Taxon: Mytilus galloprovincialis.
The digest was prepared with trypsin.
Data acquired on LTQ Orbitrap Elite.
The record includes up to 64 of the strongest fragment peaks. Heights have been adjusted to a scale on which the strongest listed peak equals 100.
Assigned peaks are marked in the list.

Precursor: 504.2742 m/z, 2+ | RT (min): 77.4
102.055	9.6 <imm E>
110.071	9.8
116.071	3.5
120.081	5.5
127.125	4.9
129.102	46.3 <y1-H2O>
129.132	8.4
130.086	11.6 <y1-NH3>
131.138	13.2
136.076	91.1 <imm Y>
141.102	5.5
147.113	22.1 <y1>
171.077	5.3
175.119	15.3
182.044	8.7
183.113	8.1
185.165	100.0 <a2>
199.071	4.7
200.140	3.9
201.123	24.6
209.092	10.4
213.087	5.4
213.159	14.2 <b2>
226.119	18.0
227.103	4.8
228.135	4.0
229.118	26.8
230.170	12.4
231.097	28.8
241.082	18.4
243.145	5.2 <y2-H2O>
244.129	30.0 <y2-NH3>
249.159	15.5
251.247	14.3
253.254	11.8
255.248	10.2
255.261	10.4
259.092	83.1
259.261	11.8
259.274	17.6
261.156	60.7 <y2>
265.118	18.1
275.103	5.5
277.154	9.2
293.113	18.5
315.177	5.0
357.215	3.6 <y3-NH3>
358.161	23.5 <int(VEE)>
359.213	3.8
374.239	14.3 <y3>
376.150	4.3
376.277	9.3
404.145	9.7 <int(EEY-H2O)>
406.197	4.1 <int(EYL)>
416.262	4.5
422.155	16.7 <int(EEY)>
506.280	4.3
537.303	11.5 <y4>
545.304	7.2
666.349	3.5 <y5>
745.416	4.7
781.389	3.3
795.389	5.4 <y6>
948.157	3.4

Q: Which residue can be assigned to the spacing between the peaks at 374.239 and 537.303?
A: The distance between the peaks is 163.064, which fits the residue mass of tyrosine (Y), 163.063.

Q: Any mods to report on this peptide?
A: Nope.

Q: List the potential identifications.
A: LVEEYLNK
Conf.: 0.99

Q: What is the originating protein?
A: S-(hydroxymethyl)glutathione dehydrogenase (MGAL_10B056466, A0A8B6GYI0), residues 340 to 347 (not unique: other genes encoding it, 1).

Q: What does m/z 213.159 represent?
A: The m/z 213.159 peak is b2, meaning the first 2 residues (LV), charge 1+.

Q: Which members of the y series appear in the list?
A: y1, y2, y3, y4, y5 and y6.